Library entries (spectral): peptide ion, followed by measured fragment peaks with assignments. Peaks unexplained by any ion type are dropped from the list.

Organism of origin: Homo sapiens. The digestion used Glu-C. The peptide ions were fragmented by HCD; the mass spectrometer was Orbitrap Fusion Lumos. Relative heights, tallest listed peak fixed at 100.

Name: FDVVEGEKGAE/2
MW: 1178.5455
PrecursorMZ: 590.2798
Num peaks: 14
84.045 16 Imm-E-H2O
84.081 21 Imm-K-NH3
102.055 21 Imm-E
120.081 22 Imm-F
130.050 33 y1-H2O
148.061 100 y1
235.108 12 a2
263.103 46 b2
362.172 26 b3
404.215 12 y4
701.312 16 y7-H2O
719.321 30 y7
818.391 30 y8
917.460 15 y9
Posterior probability: 99%

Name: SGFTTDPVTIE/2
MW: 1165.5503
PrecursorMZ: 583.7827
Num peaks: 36
84.044 10 Imm-E-H2O
86.097 70 Imm-L/I
102.055 12 Imm-E
120.081 47 Imm-F
130.050 23 y1-H2O
145.061 4 b2
148.061 100 y1
169.134 14 internal PV-CO
187.144 43 internal TI-CO
197.129 13 internal PV
215.139 36 internal TI
221.129 4 internal FT-CO
249.124 6 internal FT
261.145 56 y2
280.166 30 internal PVT-H2O
292.129 17 b3
298.176 23 internal PVT
300.120 4 internal TTD-H2O
312.156 4 internal DPV
318.130 7 internal TTD
362.193 11 y3
375.167 8 b4-H2O
393.178 16 b4
411.261 5 internal PVTI
413.204 9 internal TDPV
465.199 6 internal FTTD
476.214 10 b5-H2O
540.305 5 y5-H2O
558.314 15 y5
591.242 26 b6-H2O
609.252 33 b6
706.307 5 b7
787.363 7 b8-H2O
805.374 20 b8
888.411 25 b9-H2O
906.421 23 b9
Posterior probability: 99%

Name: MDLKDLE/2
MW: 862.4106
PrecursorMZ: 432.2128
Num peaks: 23
84.045 7 Imm-E-H2O
84.081 20 Imm-K-NH3
86.097 18 Imm-L/I
102.055 8 Imm-E
104.053 100 Imm-M
130.050 11 y1-H2O
148.061 26 y1
219.080 14 a2
247.075 16 b2
261.145 3 y2
357.214 21 internal DLK
360.159 2 b3
470.298 6 internal LKDL
472.241 28 internal DLKD
486.257 3 y4-H2O
504.268 22 y4
585.271 3 b5-H2O
599.341 2 y5-H2O
603.282 6 b5
617.351 18 y5
714.368 4 y6-H2O
716.364 2 b6
732.378 21 y6
Posterior probability: 99%

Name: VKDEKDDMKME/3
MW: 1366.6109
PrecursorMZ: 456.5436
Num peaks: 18
102.055 18 Imm-E
104.053 54 Imm-M
130.050 27 y1-H2O
148.061 100 y1
228.171 17 b2
279.102 85 y2
343.198 20 b3
355.162 16 internal KDE-H2O
373.173 21 internal KDE
407.197 36 y3
448.697 12 y7++
488.200 28 internal DEKD
490.199 18 internal KDDM
501.268 22 internal KDEK
538.238 28 y4
570.733 13 y9++
653.265 12 y5
768.292 19 y6
Posterior probability: 99%

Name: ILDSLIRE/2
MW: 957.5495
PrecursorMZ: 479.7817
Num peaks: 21
84.045 9 Imm-E-H2O
86.097 100 Imm-L/I
88.040 3 Imm-D
102.055 6 Imm-E
130.050 5 y1-H2O
148.061 9 y1
173.129 3 internal SL-CO
199.181 48 a2
201.124 4 internal SL
227.176 12 b2
304.162 4 y2
316.151 3 internal LDS
342.204 2 b3
406.253 5 b7++
417.247 7 y3
429.237 3 b4
530.330 4 y4
617.362 29 y5
714.378 3 y6-H2O
732.390 89 y6
845.474 34 y7
Posterior probability: 99%